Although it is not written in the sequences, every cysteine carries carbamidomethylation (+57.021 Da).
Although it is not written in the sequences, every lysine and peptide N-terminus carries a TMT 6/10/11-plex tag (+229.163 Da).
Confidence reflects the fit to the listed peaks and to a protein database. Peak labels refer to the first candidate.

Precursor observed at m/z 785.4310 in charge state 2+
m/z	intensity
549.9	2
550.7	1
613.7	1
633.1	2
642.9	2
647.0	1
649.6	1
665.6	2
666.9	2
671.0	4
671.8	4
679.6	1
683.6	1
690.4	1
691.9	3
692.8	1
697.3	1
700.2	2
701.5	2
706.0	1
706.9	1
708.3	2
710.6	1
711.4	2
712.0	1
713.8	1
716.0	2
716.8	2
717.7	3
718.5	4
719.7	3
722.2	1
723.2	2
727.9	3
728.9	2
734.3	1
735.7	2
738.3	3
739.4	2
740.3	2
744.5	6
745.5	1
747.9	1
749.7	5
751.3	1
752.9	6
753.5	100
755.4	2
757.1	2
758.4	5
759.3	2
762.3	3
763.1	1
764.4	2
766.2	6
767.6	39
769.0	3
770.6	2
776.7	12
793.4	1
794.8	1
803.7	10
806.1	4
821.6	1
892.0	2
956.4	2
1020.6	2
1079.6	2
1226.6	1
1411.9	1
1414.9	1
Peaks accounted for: none
Candidate: not identified
Precursor neutral mass: 1568.847 Da

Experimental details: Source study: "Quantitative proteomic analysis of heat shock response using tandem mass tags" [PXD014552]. Sample: Saccharomyces cerevisiae. Sample details: run type: fraction series; method: TMT 2-plex, multinotch SPS-MS3, Orbitrap Fusion; fraction: super-fraction 7. Low-resolution MS/MS; allow 0.5 m/z on fragment masses.